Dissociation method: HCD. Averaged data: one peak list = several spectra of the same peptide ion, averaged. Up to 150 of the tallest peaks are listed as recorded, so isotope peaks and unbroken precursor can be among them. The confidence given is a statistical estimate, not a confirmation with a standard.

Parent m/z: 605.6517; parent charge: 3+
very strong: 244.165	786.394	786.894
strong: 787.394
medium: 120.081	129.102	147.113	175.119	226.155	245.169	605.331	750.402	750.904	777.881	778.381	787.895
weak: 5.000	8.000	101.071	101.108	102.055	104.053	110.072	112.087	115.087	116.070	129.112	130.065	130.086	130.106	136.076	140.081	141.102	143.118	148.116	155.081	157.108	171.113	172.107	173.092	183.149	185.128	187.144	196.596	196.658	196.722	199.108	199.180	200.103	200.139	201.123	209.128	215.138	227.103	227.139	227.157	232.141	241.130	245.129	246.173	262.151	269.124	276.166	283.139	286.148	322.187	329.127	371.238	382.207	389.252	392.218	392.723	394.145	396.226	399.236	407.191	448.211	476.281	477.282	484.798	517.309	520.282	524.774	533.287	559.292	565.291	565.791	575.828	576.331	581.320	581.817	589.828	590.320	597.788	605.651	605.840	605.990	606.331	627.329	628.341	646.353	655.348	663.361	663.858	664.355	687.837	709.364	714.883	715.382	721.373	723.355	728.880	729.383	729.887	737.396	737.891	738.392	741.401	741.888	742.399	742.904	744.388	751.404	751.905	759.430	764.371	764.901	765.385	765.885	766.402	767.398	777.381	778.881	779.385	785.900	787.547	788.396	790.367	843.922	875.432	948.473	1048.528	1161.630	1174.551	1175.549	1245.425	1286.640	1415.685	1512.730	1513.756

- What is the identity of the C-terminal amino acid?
  K = lysine.

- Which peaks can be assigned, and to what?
  - y1 +K, 147.113
- y2 +P, 244.165
- b2 +RE, 286.148
- b3 +I, 399.236
- b5 +PM, 627.329
- b6^2 +R, 392.218
- b9^2 +PGQ, 533.287
- b10^2 +L, 589.828
- b11^2 +F, 663.361
- b12^2 +M, 728.880
- b13^2 +D, 786.394
- y1-18, 129.102
- y1-17, 130.086
- y2-18, 226.155
- y2-17, 227.139
- b2-17, 269.124
- b3-17, 382.207
- b6-17, 766.402
- b9-17, 1048.528
- b9-17^2, 524.774
- b10-17, 1161.630
- b10-17^2, 581.320
- b13-18^2, 777.381
- b13-17^2, 777.881
- a1, 129.112
- a3, 371.238
- parent^3, 605.651
- PG internal, 155.081
- PGQ internal, 283.139
- FMD internal, 394.145
- PGQL internal, 396.226
- imm(Q), 101.071
- imm(K), 101.108
- imm(E), 102.055
- imm(M), 104.053
- imm(R-17), 112.087
- imm(F), 120.081
- y1 isotope, 148.116
- y2-18 isotope, 227.157
- y2 isotope, 245.169
- y2 2nd isotope, 246.173
- b6^2 isotope, 392.723
- b10-17^2 isotope, 581.817
- b10^2 isotope, 590.320
- parent^3 isotope, 605.990
- parent^3 2nd isotope, 606.331
- b11^2 isotope, 663.858
- b11^2 2nd isotope, 664.355
- b12^2 isotope, 729.383
- b12^2 2nd isotope, 729.887
- b6-17 isotope, 767.398
- b13-17^2 isotope, 778.381
- b13-17^2 2nd isotope, 778.881
- b13-17^2 3rd isotope, 779.385
- b13^2 isotope, 786.894
- b13^2 2nd isotope, 787.394
- b13^2 3rd isotope, 787.895

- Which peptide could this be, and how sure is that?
  REIPMRPGQLFMDPK
Match confidence: almost certain, 99%